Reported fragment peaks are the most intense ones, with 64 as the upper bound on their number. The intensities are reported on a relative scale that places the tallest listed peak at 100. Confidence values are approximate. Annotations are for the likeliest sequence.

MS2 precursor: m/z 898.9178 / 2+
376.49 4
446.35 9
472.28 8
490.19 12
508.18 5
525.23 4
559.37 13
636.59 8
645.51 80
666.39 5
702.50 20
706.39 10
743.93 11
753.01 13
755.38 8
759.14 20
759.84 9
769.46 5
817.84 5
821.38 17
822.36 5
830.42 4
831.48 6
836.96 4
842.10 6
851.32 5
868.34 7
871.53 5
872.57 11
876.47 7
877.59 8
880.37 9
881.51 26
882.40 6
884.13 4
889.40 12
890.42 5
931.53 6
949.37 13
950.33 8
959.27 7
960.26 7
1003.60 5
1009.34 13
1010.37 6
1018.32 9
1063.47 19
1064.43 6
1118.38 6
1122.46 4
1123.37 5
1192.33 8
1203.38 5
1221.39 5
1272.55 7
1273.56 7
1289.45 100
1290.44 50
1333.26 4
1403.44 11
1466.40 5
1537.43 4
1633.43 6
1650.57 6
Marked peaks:
m/z 446.35: y4
m/z 490.19: b4-H2O
m/z 508.18: b4
m/z 559.37: y5
m/z 645.51: y11 2+
m/z 702.50: y12 2+
m/z 706.39: y6
m/z 743.93: y13-H2O 2+
m/z 753.01: y13 2+
m/z 821.38: y7
m/z 822.36: y7 isotope
m/z 830.42: b7-H2O
m/z 931.53: y8-H2O
m/z 949.37: y8
m/z 950.33: y8 isotope
m/z 959.27: b8-NH3
m/z 1063.47: y9
m/z 1064.43: y9 isotope
m/z 1192.33: y10
m/z 1221.39: b10-NH3
m/z 1272.55: y11-NH3
m/z 1289.45: y11
m/z 1290.44: y11 isotope
m/z 1403.44: y12
m/z 1466.40: b12
m/z 1537.43: b13
m/z 1650.57: b14
Suggested sequence: EYTNPENQDFLDAIK
Confidence: secure
Mods: none
Elemental formula: C79H117N19O29
Matched intensity: 63%
Bonds covered: 13 of 14
Organism: Bemisia tabaci
Neutral mass: 1795.821 Da
Stretches of unproven order: E1-Y2

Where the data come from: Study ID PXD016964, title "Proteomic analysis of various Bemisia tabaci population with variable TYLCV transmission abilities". Taxonomy: Bemisia tabaci. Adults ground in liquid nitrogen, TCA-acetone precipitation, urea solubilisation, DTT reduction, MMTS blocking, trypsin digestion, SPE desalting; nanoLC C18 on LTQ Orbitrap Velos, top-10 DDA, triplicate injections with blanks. Sample conditions: material: whole adult insects; medium: cotton seedlings. Digestion enzyme: trypsin. Instrument used: LTQ Orbitrap Velos. Expect fragment mass errors of up to 0.5 m/z.